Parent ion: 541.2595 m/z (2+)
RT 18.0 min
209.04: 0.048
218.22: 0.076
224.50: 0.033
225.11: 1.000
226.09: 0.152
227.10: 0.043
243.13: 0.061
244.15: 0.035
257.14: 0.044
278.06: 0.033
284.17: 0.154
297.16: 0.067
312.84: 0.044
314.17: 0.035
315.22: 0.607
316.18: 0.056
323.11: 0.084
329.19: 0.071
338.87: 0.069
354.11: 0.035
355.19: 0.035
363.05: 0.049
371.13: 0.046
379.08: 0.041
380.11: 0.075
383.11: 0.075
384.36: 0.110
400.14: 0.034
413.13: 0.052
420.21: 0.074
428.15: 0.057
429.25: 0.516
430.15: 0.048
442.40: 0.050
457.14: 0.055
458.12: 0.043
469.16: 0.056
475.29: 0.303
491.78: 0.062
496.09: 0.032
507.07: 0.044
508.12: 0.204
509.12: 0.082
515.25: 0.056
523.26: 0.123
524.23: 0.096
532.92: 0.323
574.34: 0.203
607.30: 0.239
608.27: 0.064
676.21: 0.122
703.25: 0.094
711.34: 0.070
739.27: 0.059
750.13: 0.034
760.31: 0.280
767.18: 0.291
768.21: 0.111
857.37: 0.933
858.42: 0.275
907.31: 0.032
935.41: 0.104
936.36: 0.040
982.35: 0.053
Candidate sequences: unidentified
Neutral mass: 1080.504 Da

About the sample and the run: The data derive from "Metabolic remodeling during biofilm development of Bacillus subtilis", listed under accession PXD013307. The sample under study is from Bacillus subtilis subsp. subtilis NCIB 3610 = ATCC 6051 = DSM 10. Conditions of this sample: strain: NCIB 3610; material: pellicle biofilm cells; time: 28 h. Enzyme used for proteolysis: trypsin. Ions fragmented via HCD. MS2 resolution: low (0.5 m/z tolerance).